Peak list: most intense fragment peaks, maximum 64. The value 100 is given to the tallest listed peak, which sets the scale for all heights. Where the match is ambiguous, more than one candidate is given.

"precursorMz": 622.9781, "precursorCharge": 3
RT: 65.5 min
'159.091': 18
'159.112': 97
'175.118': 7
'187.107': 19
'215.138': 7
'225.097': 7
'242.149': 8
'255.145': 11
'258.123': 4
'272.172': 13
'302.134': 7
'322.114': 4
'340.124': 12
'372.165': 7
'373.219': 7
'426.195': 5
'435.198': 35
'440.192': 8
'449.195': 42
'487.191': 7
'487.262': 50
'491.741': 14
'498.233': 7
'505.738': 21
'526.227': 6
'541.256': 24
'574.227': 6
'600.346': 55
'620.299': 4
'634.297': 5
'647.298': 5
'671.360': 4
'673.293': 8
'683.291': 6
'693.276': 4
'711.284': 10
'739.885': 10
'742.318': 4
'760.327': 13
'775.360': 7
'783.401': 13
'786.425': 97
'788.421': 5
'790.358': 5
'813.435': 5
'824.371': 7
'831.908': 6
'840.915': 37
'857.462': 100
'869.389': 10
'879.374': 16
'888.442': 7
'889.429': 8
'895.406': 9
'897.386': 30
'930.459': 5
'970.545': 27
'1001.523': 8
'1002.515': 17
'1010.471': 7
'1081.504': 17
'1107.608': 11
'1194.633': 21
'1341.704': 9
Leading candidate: SVDSHFSHLAWINTPR
Certainty: 99%
Error: -2.6 ppm; Explained intensity: 82%; Bonds covered: 14 of 15; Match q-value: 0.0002; From protein: Thioredoxin-dependent peroxide reductase, mitochondrial (PRDX3, P30048); Residues: 133-148; Neutral mass: 1865.912 Da; Residues the ladder does not order: S1-V2
Annotated peaks: 175.12 y1, 272.17 y2, 373.22 y3, 487.26 y4, 600.35 y5, 786.43 y6, 857.46 y7, 970.55 y8, 1107.61 y9, 1194.63 y10, 1341.70 y11, 671.36 y11 2+, 739.89 y12 2+, 783.40 y13 2+, 840.92 y14 2+, 187.11 b2, 302.13 b3, 526.23 b5, 673.29 b6, 760.33 b7, 897.39 b8, 449.20 b8 2+, 1010.47 b9, 505.74 b9 2+, 1081.50 b10, 541.26 b10 2+, 634.30 b11 2+, 255.15 y2-NH3, 831.91 y14-H2O 2+, 742.32 b7-H2O, 879.37 b8-H2O, 440.19 b8-H2O 2+, 159.11 a2, 498.23 a5, 869.39 a8, 225.10 int SH, 258.12 int AW, 322.11 int DSH-H2O, 340.12 int DSH, 372.17 int SHF, 487.19 int DSHF, 159.09 imm(W)

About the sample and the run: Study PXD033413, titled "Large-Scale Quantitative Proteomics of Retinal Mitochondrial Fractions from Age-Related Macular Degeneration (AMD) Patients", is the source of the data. The biological source of the sample is Homo sapiens. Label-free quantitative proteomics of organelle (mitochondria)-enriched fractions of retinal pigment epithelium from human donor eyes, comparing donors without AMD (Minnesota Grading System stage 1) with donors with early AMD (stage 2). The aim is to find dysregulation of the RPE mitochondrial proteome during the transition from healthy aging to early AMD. The peptides result from digestion with trypsin. The peptides were measured on Orbitrap Fusion Lumos.